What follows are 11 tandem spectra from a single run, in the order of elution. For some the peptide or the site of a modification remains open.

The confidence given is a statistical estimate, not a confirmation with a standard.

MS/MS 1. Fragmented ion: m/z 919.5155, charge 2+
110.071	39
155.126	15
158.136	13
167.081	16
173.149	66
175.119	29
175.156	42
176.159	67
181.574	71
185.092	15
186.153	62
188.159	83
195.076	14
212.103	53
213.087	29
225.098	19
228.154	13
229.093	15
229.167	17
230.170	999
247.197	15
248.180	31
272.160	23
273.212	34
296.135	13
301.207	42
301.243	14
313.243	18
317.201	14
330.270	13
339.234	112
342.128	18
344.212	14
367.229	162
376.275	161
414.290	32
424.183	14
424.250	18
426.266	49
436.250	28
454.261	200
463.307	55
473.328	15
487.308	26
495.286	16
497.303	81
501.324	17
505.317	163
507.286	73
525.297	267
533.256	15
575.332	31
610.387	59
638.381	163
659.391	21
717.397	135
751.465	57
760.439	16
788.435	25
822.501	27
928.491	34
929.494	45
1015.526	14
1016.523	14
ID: [TMT6plex]-HSAILASPNPDEK[TMT6plex] picked at isotope +1 99%
Annotation:
ion	m/z
immonium H	110.071
internal-SP-H2O	167.081
internal-SP	185.092
internal-PN	212.103
internal-PD	213.087
whole tag	230.170
internal-SAI	272.160
a1	339.234
internal-PDE	342.128
b1	367.229
y1	376.275
internal-PNPD	424.183
a2	426.266
b2-H2O	436.250
b2	454.261
y2-H2O	487.308
a3	497.303
y2	505.317
b3-H2O	507.286
b3	525.297
a4	610.387
b4	638.381
y4	717.397
b5	751.465
b6	822.501
y6	928.491
y6 M+1	929.494
y7	1015.526
y7 M+1	1016.523

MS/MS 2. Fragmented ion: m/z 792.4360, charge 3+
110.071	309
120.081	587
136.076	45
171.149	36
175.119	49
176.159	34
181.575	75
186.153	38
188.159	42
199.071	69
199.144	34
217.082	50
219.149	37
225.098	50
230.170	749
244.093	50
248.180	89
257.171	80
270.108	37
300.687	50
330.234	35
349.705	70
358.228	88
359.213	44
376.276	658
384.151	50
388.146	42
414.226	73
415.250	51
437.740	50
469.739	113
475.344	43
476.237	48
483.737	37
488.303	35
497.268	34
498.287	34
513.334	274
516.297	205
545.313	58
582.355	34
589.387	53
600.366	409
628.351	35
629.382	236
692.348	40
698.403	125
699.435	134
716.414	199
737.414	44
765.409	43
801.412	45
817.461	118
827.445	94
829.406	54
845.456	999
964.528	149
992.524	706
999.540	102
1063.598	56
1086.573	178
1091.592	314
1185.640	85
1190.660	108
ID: [TMT6plex]-QGTLSEFVVVSGNEVSHK[TMT6plex] 99%
Annotation:
ion	m/z
immonium H	110.071
immonium F	120.081
internal-VV-CO	171.149
internal-SE-H2O	199.071
internal-VV	199.144
internal-SE	217.082
internal-SH	225.098
whole tag	230.170
internal-NE	244.093
y2++	257.171
y3++	300.687
a1	330.234
b1	358.228
y1	376.276
internal-SGNE	388.146
b2	415.250
a3	488.303
b3-H2O	498.287
y2	513.334
b3	516.297
y3-H2O	582.355
y3	600.366
b4	629.382
b5-H2O	698.403
y4	699.435
b5	716.414
a6	817.461
b6-H2O	827.445
b6	845.456
a7	964.528
b7	992.524
y7	999.540
a8	1063.598
y8	1086.573
b8	1091.592
y9	1185.640
b9	1190.660

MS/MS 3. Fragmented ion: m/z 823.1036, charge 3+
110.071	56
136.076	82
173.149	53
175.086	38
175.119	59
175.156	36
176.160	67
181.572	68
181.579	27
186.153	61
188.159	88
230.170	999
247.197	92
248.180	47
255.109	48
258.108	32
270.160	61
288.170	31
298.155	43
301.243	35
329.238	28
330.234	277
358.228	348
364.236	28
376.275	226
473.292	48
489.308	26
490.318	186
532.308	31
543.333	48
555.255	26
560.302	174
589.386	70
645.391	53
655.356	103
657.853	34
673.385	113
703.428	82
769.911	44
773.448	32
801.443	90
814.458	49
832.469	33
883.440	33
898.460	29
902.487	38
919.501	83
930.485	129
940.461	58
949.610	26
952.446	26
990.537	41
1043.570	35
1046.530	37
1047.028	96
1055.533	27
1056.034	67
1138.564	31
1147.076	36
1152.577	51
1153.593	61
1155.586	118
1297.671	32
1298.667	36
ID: [TMT6plex]-QW[Oxidation]LQEIDRYASENVNK[TMT6plex] 90%
Annotation:
ion	m/z
immonium Y	136.076
whole tag	230.170
internal-QE	258.108
a1	330.234
b1	358.228
y1	376.275
y2-NH3	473.292
y2	490.318
a2	532.308
b2	560.302
y3	589.386
a3	645.391
y9++	655.356
b8++	657.853
b3	673.385
y4	703.428
a4	773.448
b4	801.443
y5-H2O	814.458
y5	832.469
a5	902.487
y6	919.501
b5	930.485
y7	990.537
b6	1043.570
y15-NH3++	1047.028
y15++	1055.533
y15++ M+1	1056.034
y8	1153.593
b8-NH3	1297.671
b8-NH3 M+1	1298.667

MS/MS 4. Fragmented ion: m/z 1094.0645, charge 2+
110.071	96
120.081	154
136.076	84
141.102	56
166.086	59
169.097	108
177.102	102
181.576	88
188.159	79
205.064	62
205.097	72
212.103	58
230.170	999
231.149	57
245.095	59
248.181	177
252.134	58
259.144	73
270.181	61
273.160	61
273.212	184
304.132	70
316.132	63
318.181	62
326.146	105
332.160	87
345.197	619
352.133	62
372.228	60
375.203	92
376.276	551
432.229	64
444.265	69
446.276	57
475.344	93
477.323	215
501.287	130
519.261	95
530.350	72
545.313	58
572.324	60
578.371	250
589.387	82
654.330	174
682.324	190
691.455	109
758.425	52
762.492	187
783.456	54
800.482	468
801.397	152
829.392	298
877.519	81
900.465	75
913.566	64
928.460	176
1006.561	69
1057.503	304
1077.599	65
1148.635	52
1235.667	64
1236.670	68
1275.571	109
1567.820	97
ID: GFLGVM[Oxidation]PAYSAAEDALTTK[TMT6plex] 95%
Annotation:
ion	m/z
immonium F	120.081
immonium Y	136.076
a2	177.102
b2	205.097
whole tag	230.170
internal-LGV	270.181
internal-GVM[Oxidation]	304.132
internal-M[Oxidation]PA	316.132
b3	318.181
internal-PAY	332.160
b4	375.203
y1	376.276
y2	477.323
y3	578.371
y4	691.455
y5	762.492
y6	877.519
y7	1006.561
y8	1077.599
y9	1148.635
y10	1235.667
y10 M+1	1236.670

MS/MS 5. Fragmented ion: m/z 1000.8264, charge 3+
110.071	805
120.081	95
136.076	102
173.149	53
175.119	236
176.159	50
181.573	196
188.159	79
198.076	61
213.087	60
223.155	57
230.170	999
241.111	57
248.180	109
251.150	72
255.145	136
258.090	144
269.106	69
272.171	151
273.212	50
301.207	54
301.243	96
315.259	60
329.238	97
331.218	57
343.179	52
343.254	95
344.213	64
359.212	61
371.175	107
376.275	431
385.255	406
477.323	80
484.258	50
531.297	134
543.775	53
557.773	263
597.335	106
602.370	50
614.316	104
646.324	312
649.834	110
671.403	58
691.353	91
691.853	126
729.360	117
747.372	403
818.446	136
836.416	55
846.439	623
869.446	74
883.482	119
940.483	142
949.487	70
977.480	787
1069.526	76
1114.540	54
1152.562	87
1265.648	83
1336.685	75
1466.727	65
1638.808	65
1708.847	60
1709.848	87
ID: [TMT6plex]-VSDDTVMHLATAEALM[Oxidation]EAGQSPDLPR picked at isotope +1 99%
Annotation:
ion	m/z
immonium H	110.071
y1	175.119
internal-PD	213.087
internal-HL-CO	223.155
whole tag	230.170
internal-MH-CO	241.111
internal-HL	251.150
y2-NH3	255.145
internal-MH	269.106
y2	272.171
a1	301.243
b1	329.238
y3	385.255
b3	531.297
b8++	557.773
y5	597.335
b9++	614.316
b4	646.324
b10++	649.834
b11-H2O++	691.353
b11-H2O++ M+1	691.853
b5-H2O	729.360
b5	747.372
a6	818.446
b6	846.439
y8	869.446
y9	940.483
a7	949.487
b7	977.480
y10	1069.526
b8	1114.540
y11-CH4SO	1152.562
y12-CH4SO	1265.648
y13-CH4SO	1336.685
y17-CH4SO	1708.847
y17-CH4SO M+1	1709.848

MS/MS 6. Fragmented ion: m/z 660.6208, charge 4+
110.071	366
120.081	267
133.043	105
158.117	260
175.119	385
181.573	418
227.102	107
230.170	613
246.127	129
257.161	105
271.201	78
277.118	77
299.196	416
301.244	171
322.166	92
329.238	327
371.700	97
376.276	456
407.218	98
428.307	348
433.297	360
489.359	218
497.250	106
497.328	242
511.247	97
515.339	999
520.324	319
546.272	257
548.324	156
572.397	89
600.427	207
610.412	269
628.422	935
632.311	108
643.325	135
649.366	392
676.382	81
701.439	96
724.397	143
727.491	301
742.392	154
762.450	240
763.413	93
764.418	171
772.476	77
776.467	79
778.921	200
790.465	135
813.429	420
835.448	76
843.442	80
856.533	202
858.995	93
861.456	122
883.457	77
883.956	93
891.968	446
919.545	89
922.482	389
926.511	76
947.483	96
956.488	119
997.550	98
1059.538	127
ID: [TMT6plex]-VVSLVEPEVRLEHC[Carbamidomethyl]IEFVVR picked at isotope +1 99%
Annotation:
ion	m/z
immonium H	110.071
immonium F	120.081
immonium C(cam)	133.043
y1	175.119
internal-EP	227.102
whole tag	230.170
y2-NH3	257.161
internal-EF	277.118
a1	301.244
b1	329.238
b2	428.307
b3-H2O	497.328
b3	515.339
y4	520.324
a4	600.427
b4-H2O	610.412
b4	628.422
y5	649.366
internal-PEVRLE	724.397
b5	727.491
y6	762.450
y12++	778.921
b12++	790.465
y13++	843.442
b6	856.533
b13++	858.995
y14-NH3++	883.457
y14-NH3++ M+1	883.956
y14++	891.968
y7	922.482
y15-H2O++	947.483
y15++	956.488
y8	1059.538

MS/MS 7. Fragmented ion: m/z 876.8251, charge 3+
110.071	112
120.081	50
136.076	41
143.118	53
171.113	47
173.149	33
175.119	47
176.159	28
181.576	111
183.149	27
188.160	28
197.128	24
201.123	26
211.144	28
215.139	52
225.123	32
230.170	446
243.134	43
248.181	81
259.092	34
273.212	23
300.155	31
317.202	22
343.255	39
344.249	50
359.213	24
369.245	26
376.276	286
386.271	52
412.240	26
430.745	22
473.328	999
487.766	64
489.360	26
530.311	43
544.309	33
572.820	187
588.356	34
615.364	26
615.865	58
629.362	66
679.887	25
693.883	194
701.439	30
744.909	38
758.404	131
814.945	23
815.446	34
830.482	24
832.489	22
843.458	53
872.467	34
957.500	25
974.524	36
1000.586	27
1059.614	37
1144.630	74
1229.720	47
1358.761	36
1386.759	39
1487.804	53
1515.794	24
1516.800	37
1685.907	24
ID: [TMT6plex]-RPFTQ[Deamidated]NLGLEELGIELDPK[TMT6plex] 80%; else [TMT6plex]-RPFTQN[Deamidated]LGLEELGIELDPK[TMT6plex] 10%
Annotation, taking the likeliest candidate:
ion	m/z
immonium F	120.081
internal-LG-CO	143.118
internal-LG	171.113
internal-LE-CO	215.139
internal-LE-H2O	225.123
whole tag	230.170
internal-LE	243.134
internal-EE	259.092
internal-GLE	300.155
y1	376.276
b1	386.271
b5++	430.745
y2	473.328
b6++	487.766
b7++	544.309
b8++	572.820
y3	588.356
b9++	629.362
b10++	693.883
y4	701.439
b11++	758.404
b12++	814.945
b12++ M+1	815.446
y5	830.482
b13++	843.458
b6-NH3	957.500
b6	974.524
y7	1000.586
b8	1144.630
a10	1358.761
b10	1386.759
a11	1487.804
b11	1515.794
b11 M+1	1516.800
b13	1685.907

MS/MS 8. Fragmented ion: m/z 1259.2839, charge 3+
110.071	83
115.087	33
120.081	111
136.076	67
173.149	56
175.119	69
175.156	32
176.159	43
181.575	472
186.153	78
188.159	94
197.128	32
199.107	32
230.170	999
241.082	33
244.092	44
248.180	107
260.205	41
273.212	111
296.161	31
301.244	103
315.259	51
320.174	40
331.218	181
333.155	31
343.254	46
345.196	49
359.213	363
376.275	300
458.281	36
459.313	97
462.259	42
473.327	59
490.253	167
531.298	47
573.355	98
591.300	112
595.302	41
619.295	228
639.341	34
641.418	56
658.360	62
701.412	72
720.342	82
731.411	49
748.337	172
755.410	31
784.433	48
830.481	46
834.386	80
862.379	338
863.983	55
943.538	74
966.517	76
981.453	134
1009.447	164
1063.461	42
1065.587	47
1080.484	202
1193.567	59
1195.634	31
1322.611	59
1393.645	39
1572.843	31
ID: [TMT6plex]-EMEENFALEAANYQDTIGRLQDEIQNM[Oxidation]K[TMT6plex] picked at isotope +1 80%; else [TMT6plex]-EMEENFALEAANYEDTIGRLQDEIQNM[Oxidation]K[TMT6plex] 5%
Annotation, taking the likeliest candidate:
ion	m/z
immonium F	120.081
immonium Y	136.076
whole tag	230.170
a1	331.218
internal-NFA	333.155
b1	359.213
y1	376.275
y2-CH4SO	459.313
a2	462.259
b2	490.253
y3-CH4SO	573.355
a3	591.300
b3	619.295
y4-CH4SO	701.412
a4	720.342
b4	748.337
a5	834.386
b5	862.379
y6-CH4SO	943.538
a6	981.453
b6	1009.447
b7-NH3	1063.461
b7	1080.484
b8	1193.567
b9	1322.611
b10	1393.645

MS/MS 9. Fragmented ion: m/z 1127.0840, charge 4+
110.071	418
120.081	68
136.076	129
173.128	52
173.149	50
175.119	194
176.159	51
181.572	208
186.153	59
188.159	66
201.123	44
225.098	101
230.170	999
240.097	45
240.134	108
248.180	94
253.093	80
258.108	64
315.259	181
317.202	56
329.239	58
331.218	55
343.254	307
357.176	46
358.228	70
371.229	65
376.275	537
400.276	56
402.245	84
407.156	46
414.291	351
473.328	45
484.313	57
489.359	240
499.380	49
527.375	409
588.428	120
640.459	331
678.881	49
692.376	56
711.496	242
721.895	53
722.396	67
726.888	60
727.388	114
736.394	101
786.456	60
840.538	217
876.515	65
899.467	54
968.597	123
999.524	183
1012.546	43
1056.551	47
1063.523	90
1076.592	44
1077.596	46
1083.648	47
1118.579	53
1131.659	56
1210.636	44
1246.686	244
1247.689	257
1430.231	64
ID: [TMT6plex]-LAILAEQYDHSINEM[Oxidation]LSTQALRLDEAQEAEC[Carbamidomethyl]QVLK[TMT6plex] picked at isotope +1 90%
Annotation:
ion	m/z
immonium H	110.071
immonium Y	136.076
internal-SI-CO	173.128
internal-SI	201.123
internal-HS	225.098
whole tag	230.170
internal-EQ-H2O	240.097
internal-DH	253.093
internal-EQ	258.108
a1	315.259
b1	343.254
internal-INE	357.176
y1	376.275
internal-QYD	407.156
b2	414.291
y2	489.359
a3	499.380
b3	527.375
y3	588.428
b4	640.459
b10++	692.376
b5	711.496
b11-H2O++	726.888
b11-H2O++ M+1	727.388
b6	840.538
y5	876.515
b7	968.597
y7	1076.592
y7 M+1	1077.596
b8	1131.659
b9	1246.686
b9 M+1	1247.689

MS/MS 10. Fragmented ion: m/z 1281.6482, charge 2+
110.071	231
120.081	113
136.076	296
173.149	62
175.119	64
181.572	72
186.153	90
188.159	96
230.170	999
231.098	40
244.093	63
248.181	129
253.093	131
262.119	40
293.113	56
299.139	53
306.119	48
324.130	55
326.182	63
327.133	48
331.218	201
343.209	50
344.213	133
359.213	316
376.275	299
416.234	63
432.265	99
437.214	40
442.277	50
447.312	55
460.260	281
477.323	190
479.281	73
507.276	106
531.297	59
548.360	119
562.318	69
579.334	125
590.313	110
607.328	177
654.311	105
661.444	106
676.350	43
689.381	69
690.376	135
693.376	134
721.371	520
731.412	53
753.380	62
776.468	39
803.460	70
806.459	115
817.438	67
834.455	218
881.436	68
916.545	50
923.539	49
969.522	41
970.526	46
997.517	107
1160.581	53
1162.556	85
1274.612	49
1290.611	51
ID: [TMT6plex]-ETFNLYYYEADFDLATK[TMT6plex] picked at isotope +1 99%
Annotation:
ion	m/z
immonium F	120.081
immonium Y	136.076
whole tag	230.170
internal-FN	262.119
internal-YE	293.113
internal-YY-CO	299.139
internal-YY	327.133
a1	331.218
b1	359.213
y1	376.275
a2	432.265
b2	460.260
y2	477.323
y3	548.360
a3	579.334
b3	607.328
y4	661.444
a4	693.376
b4	721.371
y5	776.468
a5	806.459
b5	834.455
y6	923.539
a6	969.522
a6 M+1	970.526
b6	997.517
b7	1160.581

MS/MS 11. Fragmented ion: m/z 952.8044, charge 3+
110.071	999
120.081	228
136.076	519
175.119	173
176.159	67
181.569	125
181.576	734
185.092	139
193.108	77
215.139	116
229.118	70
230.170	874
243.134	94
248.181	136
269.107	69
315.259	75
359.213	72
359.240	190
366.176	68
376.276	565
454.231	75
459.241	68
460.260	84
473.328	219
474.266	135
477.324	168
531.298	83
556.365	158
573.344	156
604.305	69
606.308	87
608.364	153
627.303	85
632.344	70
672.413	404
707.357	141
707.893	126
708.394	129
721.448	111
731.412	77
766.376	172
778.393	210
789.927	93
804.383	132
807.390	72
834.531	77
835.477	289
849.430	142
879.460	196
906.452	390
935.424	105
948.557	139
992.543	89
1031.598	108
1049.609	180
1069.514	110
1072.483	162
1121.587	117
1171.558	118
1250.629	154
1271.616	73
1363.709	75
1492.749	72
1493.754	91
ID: [TMT6plex]-DNFTAAGYTTLEAVVHMSQDDLAR picked at isotope +2 99%
Annotation:
ion	m/z
immonium H	110.071
immonium F	120.081
immonium Y	136.076
y1	175.119
whole tag	230.170
y3	359.240
b2	459.241
y4	474.266
b3	606.308
y11-NH3++	627.303
b4	707.357
b5	778.393
y7	804.383
b6	849.430
b7	906.452
y8	935.424
b8	1069.514
y9	1072.483
y10	1171.558
b10	1271.616

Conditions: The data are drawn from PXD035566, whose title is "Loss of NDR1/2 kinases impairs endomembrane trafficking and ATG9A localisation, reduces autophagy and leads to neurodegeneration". The sample is from Mus musculus. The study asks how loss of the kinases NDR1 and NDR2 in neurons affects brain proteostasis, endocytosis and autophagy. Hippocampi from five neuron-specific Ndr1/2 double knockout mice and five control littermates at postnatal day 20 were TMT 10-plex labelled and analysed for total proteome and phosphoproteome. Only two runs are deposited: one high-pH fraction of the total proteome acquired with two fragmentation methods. Hippocampus lysis, trypsin digestion, TMT 10-plex labelling, pooling, C18 cleanup, sequential TiO2/Fe-NTA phosphoenrichment (flow-through for total proteome), high-pH reversed-phase fractionation; DDA on Orbitrap Eclipse with HCD MS2 or SPS MS3. Conditions of this sample: strain: C57BL/6J background; material: hippocampus; time: postnatal day 20; extract: total proteome (phospho-enrichment flow-through), high-pH reversed-phase fraction; tmt mix: 5 control and 5 Ndr1/2 double knockout hippocampi; fraction: high-pH fraction 4. Protein digestion was performed with trypsin. Data were collected with HCD fragmentation on Orbitrap Eclipse.